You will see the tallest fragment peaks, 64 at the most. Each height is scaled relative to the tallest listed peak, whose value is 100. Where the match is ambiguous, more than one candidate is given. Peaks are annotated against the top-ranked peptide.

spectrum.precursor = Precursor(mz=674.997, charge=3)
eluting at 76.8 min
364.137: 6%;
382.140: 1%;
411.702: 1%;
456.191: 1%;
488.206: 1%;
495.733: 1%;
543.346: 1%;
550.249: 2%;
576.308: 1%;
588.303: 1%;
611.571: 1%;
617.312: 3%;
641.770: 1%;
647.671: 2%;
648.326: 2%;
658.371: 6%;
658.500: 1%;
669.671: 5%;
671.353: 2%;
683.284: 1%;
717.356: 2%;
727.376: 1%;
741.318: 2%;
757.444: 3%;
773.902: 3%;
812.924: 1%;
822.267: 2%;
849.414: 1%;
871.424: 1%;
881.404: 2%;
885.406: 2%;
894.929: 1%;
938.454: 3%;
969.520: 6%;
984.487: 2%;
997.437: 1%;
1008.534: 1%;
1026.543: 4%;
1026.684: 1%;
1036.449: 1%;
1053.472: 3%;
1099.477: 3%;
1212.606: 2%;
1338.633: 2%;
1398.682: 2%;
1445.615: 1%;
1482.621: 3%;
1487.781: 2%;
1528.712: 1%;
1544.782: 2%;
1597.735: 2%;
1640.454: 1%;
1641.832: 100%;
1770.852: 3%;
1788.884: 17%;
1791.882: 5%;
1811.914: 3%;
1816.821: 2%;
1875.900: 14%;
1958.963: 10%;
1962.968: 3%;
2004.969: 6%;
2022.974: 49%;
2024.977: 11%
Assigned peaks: 382.140 -> b3, 543.346 -> y5, 658.371 -> y6, 683.284 -> b6, 757.444 -> y7, 881.404 -> b17-H2O++, 894.929 -> y17++, 938.454 -> y18++, 969.520 -> y9, 997.437 -> b9, 1008.534 -> y10-H2O, 1026.543 -> y10, 1036.449 -> b10-H2O, 1212.606 -> y12, 1487.781 -> y14, 1544.782 -> y15, 1641.832 -> y16, 1770.852 -> y17-H2O, 1788.884 -> y17, 1811.914 -> y18-CH4SO, 1875.900 -> y18, 2022.974 -> precursor
Rank 1: FSM[Oxidation]PGFKGEGPDVDVSLPK
Confidence: 0.99
PTMs: oxidation on M3; Chemical formula: C91H139N21O29S; Calculated mass: 2021.9768 Da; Matched intensity: 68%; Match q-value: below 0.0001

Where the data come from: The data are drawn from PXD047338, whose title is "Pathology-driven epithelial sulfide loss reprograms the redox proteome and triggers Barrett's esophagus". Organism: Homo sapiens. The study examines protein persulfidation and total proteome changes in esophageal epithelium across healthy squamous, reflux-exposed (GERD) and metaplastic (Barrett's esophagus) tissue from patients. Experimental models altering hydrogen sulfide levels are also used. Protein digestion was performed with trypsin. What were the spectra measured on? timsTOF Pro 2.